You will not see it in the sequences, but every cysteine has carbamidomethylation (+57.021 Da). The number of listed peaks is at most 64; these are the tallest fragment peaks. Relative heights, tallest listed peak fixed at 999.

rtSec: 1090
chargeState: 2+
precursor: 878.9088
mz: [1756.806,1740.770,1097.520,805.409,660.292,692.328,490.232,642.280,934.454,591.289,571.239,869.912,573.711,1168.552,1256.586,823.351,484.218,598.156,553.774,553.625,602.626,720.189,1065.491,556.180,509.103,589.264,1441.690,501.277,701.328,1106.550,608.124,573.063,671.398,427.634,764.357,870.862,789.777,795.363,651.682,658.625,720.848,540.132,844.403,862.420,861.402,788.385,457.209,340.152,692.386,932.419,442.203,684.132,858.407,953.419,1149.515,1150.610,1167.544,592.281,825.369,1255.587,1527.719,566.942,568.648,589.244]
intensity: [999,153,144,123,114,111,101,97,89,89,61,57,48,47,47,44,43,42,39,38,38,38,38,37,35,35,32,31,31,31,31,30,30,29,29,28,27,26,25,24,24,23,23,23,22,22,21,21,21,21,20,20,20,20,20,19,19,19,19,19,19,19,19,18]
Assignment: ASASGQSAYELTTSNNR 99%
Formula: C70H113N23O30
Calculated monoisotopic mass: 1755.8024 Da
Intensity explained: 65%
Backbone bonds with an ion: 10 of 16
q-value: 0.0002
Peptide ends: one end was not made by the enzyme
Residues the ladder does not order: A1-A3, G5-Q6, S14-R17
Labelled peaks:
| m/z | ion |
|---|---|
| 1756.806 | p |
| 1097.520 | y9 |
| 805.409 | y7 |
| 660.292 | b8 |
| 692.328 | y6 |
| 490.232 | y4 |
| 642.280 | b8-18 |
| 934.454 | y8 |
| 591.289 | y5 |
| 571.239 | b7-18 |
| 869.912 | p-18(2+) |
| 1168.552 | y10 |
| 823.351 | b9 |
| 484.218 | b6-18 |
| 1065.491 | b11 |
| 589.264 | b7 |
| 764.357 | y14(2+) |
| 795.363 | a9 |
| 720.848 | y13(2+) |
| 788.385 | y7-17 |
| 1149.515 | b12-17 |
| 1255.587 | y11 |
| 1527.719 | y14 |

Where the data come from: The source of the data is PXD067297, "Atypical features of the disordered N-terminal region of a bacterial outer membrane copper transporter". Sample from Caulobacter vibrioides NA1000. Recorded for this sample: strain: NA1000; medium: PYE. Cleavage enzyme: trypsin. Instrument for these spectra: timsTOF Pro.